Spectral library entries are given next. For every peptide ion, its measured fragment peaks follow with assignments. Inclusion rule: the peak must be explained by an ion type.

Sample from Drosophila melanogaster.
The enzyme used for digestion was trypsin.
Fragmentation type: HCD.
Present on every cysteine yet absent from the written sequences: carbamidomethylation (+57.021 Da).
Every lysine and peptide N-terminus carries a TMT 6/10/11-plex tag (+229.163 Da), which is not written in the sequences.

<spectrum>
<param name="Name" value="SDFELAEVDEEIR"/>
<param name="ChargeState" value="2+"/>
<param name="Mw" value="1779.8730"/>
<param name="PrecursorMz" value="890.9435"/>
<mz>102.055 112.087 120.081 158.093 175.119 230.170 271.177 288.203 317.202 344.145 374.120 392.145 417.245 432.229 546.288 551.302 579.298 661.313 680.347 708.341 760.384 821.425 1021.507 1349.665</mz>
<intensity>6 3 9 11 30 100 9 29 7 4 6 4 5 28 25 4 8 3 10 30 4 13 12 5</intensity>
<ion>"Imm-E" "Imm-R-NH3" "Imm-F" "y1-NH3" "y1" "whole tag" "y2-NH3" "y2" "b1" "internal EVD" "internal DEE" "internal DFE" "y3" "b2" "y4" "a3" "b3" "y5" "a4" "b4" "y6" "b5" "b7" "y11"</ion>
</spectrum>
Est. probability: 0.99

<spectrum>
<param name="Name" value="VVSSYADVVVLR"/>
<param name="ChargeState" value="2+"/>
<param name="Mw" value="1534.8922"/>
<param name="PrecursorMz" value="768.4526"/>
<mz>112.087 136.076 158.093 175.119 187.108 199.144 215.103 230.170 271.177 286.140 288.203 298.212 301.243 314.171 329.238 377.238 385.208 428.307 515.340 574.377 584.361 585.408 602.371 747.427 951.500</mz>
<intensity>6 23 9 63 6 9 5 100 7 6 51 7 18 5 23 30 5 8 8 5 6 27 7 4 29</intensity>
<ion>"Imm-R-NH3" "Imm-Y" "y1-NH3" "y1" "internal VS" "internal VV" "internal DV" "whole tag" "y2-NH3" "internal ADV" "y2" "internal VVV" "a1" "internal DVV" "b1" "y7-H2O 2+" "internal ADVV" "b2" "b3" "a4" "b4-H2O" "y5" "b4" "b5-H2O" "b7"</ion>
</spectrum>
Est. probability: 0.99